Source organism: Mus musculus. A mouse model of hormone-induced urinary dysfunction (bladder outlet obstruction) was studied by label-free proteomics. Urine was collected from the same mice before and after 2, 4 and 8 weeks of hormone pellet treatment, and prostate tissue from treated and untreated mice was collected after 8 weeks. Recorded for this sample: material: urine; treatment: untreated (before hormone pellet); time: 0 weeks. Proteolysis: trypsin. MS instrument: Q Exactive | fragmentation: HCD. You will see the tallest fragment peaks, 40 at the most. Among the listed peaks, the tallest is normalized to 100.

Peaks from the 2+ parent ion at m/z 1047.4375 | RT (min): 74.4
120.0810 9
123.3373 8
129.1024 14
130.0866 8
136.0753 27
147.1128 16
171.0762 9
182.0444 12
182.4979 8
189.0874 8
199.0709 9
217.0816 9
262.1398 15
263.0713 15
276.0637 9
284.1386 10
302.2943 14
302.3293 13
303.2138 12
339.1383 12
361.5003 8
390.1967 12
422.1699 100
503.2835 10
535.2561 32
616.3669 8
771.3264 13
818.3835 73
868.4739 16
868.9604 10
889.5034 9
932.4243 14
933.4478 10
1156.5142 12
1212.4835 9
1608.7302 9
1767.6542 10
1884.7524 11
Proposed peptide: DM(ox)QDGFDISHNPWIC(cam)DK
Estimated probability: 0.99
Molecular formula: C89H128N24O31S2; Theoretical neutral mass: 2092.8619 Da; Matched intensity: 59%; Bonds covered: 8 of 16; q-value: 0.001; Observed mass: 2092.860 Da; Residues whose order the peaks leave open: D1-M2, Q3-I8, S9-H10, P12-W13
Matched peaks:
120.0810 9 imm(F)
123.3373 8 n/a
129.1024 14 y1-H2O
130.0866 8 y1-NH3
136.0753 27 n/a
147.1128 16 y1
171.0762 9 n/a
182.0444 12 n/a
182.4979 8 n/a
189.0874 8 n/a
199.0709 9 b2-CH4SO
217.0816 9 n/a
262.1398 15 y2
263.0713 15 b2
276.0637 9 int C(cam)D
284.1386 10 int PW
302.2943 14 n/a
302.3293 13 n/a
303.2138 12 n/a
339.1383 12 int SHN
361.5003 8 n/a
390.1967 12 n/a
422.1699 100 y3
503.2835 10 n/a
535.2561 32 y4
616.3669 8 n/a
771.3264 13 n/a
818.3835 73 y6
868.4739 16 n/a
868.9604 10 n/a
889.5034 9 n/a
932.4243 14 y7
933.4478 10 n/a
1156.5142 12 y9
1212.4835 9 b11-CH4SO
1608.7302 9 n/a
1767.6542 10 n/a
1884.7524 11 n/a